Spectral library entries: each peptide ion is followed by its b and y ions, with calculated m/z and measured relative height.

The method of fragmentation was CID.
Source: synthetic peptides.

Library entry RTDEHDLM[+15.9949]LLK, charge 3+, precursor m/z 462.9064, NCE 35
147.113 55 y1
260.197 27 y2
320.146 164 b5 2+
373.183 999 b3
374.717 178 y6 2+
377.659 356 b6 2+
434.201 82 b7 2+
443.247 150 y7 2+
502.226 192 b4
507.719 848 b8 2+
520.316 55 y4
564.261 287 b9 2+
565.282 260 y9 2+
620.803 110 b10 2+
633.400 137 y5
639.284 14 b5
748.427 233 y6
754.311 14 b6

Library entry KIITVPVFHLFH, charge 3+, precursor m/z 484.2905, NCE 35
156.077 70 y1
242.186 60 b2
277.148 130 y4 2+
303.145 80 y2
326.723 110 b6 2+
350.682 260 y5 2+
355.270 40 b3
376.257 20 b7 2+
400.216 10 y6 2+
416.229 120 y3
448.742 999 y7 2+
449.792 80 b8 2+
456.318 70 b4
498.277 190 y8 2+
518.321 80 b9 2+
548.801 200 y9 2+
553.288 230 y4
555.386 370 b5
574.863 90 b10 2+
605.343 729 y10 2+
648.397 120 b11 2+
652.439 60 b6
661.885 490 y11 2+
700.357 340 y5
751.508 150 b7
799.425 50 y6
896.478 599 y7
898.576 120 b8
995.546 40 y8
1096.594 70 y9

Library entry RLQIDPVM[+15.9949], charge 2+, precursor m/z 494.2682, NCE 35
166.053 330 y1
265.122 20 y2
362.174 460 y3
398.251 70 b3
411.745 20 b7 2+
477.201 200 y4
511.335 200 b4
590.285 30 y5
626.362 460 b5
718.344 10 y6
723.415 30 b6
822.483 999 b7

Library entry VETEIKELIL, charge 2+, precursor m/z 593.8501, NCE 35
229.118 123 b2
245.186 140 y2
330.166 35 b3
459.209 123 b4
471.761 280 b8 2+
479.795 88 y8 2+
487.313 35 y4
528.303 999 b9 2+
544.316 53 y9 2+
572.293 421 b5
615.408 140 y5
700.388 35 b6
728.492 123 y6
829.430 53 b7
857.534 53 y7
942.514 579 b8
958.582 298 y8
1055.598 421 b9

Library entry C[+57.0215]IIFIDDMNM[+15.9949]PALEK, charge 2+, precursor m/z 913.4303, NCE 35
274.122 102 b2
276.155 61 y2
387.206 265 b3
389.239 102 y3
460.277 20 y4
534.274 265 b4
557.329 714 y5
646.797 41 y11 2+
647.359 245 b5
704.365 224 y6
720.331 41 y12 2+
762.385 143 b6
776.873 265 y13 2+
818.408 306 y7
833.415 41 y14 2+
877.412 184 b7
949.448 184 y8
1008.453 143 b8
1064.475 265 y9
1122.496 102 b9
1179.502 999 y10
1269.531 489 b10
1292.586 387 y11
1437.621 102 b12
1439.655 591 y12
1550.705 245 b13
1552.739 184 y13
1679.748 122 b14

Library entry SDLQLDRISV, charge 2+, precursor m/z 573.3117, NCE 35
203.066 10 b2
205.118 250 y2
316.150 80 b3
318.202 50 y3
414.714 40 b7 2+
415.740 30 y7 2+
444.209 120 b4
471.256 90 b8 2+
472.282 230 y8 2+
474.303 90 y4
514.772 999 b9 2+
529.796 50 y9 2+
557.293 180 b5
589.330 290 y5
672.320 70 b6
702.414 300 y6
828.421 180 b7
830.473 150 y7
941.505 669 b8
943.557 30 y8
1028.537 100 b9

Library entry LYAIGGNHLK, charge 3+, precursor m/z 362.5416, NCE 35
277.155 180 b2
313.174 70 y6 2+
348.192 20 b3
369.716 40 y7 2+
405.235 999 y8 2+
486.767 250 y9 2+
625.342 150 y6

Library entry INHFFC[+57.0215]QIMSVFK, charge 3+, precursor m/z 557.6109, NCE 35
294.181 40 y2
306.165 30 y5 2+
330.169 20 b5 2+
362.707 40 y6 2+
365.193 30 b3
393.250 30 y3
410.184 120 b6 2+
426.736 80 y7 2+
474.213 470 b7 2+
480.282 260 y4
506.751 130 y8 2+
512.262 80 b4
530.755 779 b8 2+
580.286 40 y9 2+
596.276 80 b9 2+
611.322 999 y5
639.792 10 b10 2+
653.820 20 y10 2+
659.330 100 b5
689.326 20 b11 2+
722.349 20 y11 2+
724.406 400 y6
762.860 40 b12 2+
779.371 40 y12 2+
819.361 60 b6
852.465 170 y7
947.419 170 b7
1060.503 30 b8

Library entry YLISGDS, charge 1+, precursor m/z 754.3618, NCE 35
277.155 280 b2
278.098 20 y3
365.130 300 y4
390.239 210 b3
477.271 200 b4
478.214 500 y5
534.292 160 b5
591.298 20 y6
649.319 999 b6